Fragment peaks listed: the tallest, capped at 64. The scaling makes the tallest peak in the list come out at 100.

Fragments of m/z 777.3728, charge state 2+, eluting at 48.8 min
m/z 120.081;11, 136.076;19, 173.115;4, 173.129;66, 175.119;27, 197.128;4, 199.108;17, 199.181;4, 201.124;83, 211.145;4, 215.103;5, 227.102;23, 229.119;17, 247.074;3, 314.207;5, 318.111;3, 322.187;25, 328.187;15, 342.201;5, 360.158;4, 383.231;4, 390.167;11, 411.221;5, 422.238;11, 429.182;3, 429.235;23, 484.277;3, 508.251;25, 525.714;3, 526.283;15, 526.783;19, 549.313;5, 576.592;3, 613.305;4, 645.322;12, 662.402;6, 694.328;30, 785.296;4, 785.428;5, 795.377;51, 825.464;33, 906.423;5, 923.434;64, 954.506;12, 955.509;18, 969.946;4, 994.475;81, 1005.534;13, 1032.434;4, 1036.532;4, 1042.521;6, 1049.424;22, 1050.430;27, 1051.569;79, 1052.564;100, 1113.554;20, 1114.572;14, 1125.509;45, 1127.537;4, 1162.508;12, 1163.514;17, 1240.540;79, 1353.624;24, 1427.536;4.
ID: SLLDMAQTWGEFR, probability 0.99
Chemical formula: C69H104N18O21S; Theoretical neutral mass: 1552.7344 Da; Error: -2.2 ppm; Cleavages seen: 10 of 12; Protein match: Branched-chain-amino-acid aminotransferase, mitochondrial (BCAT2, O15382); Protein positions: 300-312; Protein's organism: Homo sapiens; Precursor neutral mass: 1552.731 Da; Residues the ladder does not order: S1-L2, G10-E11
Fragment assignments: y1 175.119, y2 322.187, y4 508.251, y5 694.328, y6 795.377, y7 923.434, y8 994.475, y9 1125.509, y10 1240.540, y11 1353.624, b2 201.124, b3 314.207, b4 429.235, b4-18 411.221, b6-18 613.305, a2 173.129, internal-LD 229.119, internal-DM 247.074, internal-DMA 318.111, internal-LLD 342.201, internal-LDM 360.158, F immonium 120.081

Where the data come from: Taxon: Homo sapiens. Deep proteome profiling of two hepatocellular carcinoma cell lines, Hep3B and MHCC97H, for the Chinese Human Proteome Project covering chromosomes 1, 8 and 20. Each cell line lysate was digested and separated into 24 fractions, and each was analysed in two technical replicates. Recorded for this sample: run type: fraction series; strain: Hep3B; material: cells; health: hepatocellular carcinoma; method: Q Exactive, data-dependent LC-MS/MS; fraction: fraction 15. Fragmentation: HCD.